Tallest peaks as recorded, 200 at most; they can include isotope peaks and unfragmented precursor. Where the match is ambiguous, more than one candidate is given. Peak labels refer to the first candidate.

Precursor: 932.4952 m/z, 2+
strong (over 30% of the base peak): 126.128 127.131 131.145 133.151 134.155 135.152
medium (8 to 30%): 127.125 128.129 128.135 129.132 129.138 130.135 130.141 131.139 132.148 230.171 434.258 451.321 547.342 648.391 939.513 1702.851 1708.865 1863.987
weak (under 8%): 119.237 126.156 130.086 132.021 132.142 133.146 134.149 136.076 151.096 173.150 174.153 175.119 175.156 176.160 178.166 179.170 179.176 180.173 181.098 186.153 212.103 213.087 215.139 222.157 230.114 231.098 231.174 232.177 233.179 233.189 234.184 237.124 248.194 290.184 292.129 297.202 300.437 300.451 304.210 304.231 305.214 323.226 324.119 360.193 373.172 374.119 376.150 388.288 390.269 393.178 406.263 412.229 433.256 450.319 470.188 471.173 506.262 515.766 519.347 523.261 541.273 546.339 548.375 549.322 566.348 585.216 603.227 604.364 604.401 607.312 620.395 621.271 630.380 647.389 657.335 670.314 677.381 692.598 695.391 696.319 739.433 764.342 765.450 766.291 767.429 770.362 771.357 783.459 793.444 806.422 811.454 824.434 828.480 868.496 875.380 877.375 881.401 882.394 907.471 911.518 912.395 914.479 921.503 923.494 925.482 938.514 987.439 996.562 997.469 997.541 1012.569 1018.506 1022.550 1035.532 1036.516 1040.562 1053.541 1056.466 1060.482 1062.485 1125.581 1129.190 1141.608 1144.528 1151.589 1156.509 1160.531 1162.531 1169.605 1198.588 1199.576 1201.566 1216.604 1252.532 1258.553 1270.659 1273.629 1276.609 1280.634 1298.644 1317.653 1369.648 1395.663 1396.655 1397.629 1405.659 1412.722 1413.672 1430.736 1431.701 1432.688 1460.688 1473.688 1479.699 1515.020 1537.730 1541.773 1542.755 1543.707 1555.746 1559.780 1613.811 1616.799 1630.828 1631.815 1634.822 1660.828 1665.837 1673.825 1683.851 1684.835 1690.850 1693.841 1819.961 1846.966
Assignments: y1 = 451.32; y2 = 566.35; y3 = 695.39; y4 = 824.43; y5 = 925.48; y6 = 1053.54; y7 = 1216.60; y8 = 1317.65; y9 = 1430.74; b1 = 434.26; b2 = 547.34; b3 = 648.39; b4 = 811.45; b5 = 939.51; b6 = 1040.56; b7 = 1169.61; b8 = 1298.64; b9 = 1413.67; y2-NH3 = 549.32; y3-H2O = 677.38; y4-H2O = 806.42; y5-H2O = 907.47; y6-H2O = 1035.53; y6-NH3 = 1036.52; y7-H2O = 1198.59; y7-NH3 = 1199.58; y9-H2O = 1412.72; b3-H2O = 630.38; b4-H2O = 793.44; b5-H2O = 921.50; b6-H2O = 1022.55; b7-H2O = 1151.59; b8-H2O = 1280.63; b9-H2O = 1395.66; a1 = 406.26; a2 = 519.35; a3 = 620.40; a4 = 783.46; a5 = 911.52; a6 = 1012.57; a7 = 1141.61; a8 = 1270.66; precursor-H2O²⁺ = 923.49; precursor = 1863.99; int. QT-H2O = 212.10; int. TE-H2O = 213.09; int. LT = 215.14; int. QT = 230.11; int. TE = 231.10; int. YQ = 292.13; int. EED = 374.12; int. TYQ = 393.18; int. LTYQ = 506.26; imm Y = 136.08; whole tag = 305.21; reporter ion = 126.13; reporter ion = 127.13; reporter ion = 127.13; reporter ion = 128.13; reporter ion = 128.14; reporter ion = 129.13; reporter ion = 129.14; reporter ion = 130.14; reporter ion = 130.14; reporter ion = 131.14; reporter ion = 131.15; reporter ion = 132.14; reporter ion = 132.15; reporter ion = 133.15; reporter ion = 133.15; reporter ion = 134.15; reporter ion = 134.16; reporter ion = 135.15
Hits:
- [+304.2071]-ELTYQTEEDK[+304.2071]	99%
Theoretical neutral mass: 1862.9759 Da
Error: -0.0 ppm
Intensity explained: 87%
Bond coverage: 9 of 9
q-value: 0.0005
Source protein: Myosin-6 (MYH6, P13533)
Protein positions: 1851-1860
Organism: Homo sapiens
Precursor neutral mass: 1862.976 Da
Order not shown by the fragments: none

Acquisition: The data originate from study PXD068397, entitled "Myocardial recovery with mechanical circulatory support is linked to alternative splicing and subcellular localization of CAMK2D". In terms of species, the sample is from Homo sapiens. The digestion used trypsin. Spectra from Q Exactive HF-X. Fragment peaks have been charge-reduced to 1+ wherever their charge could be determined.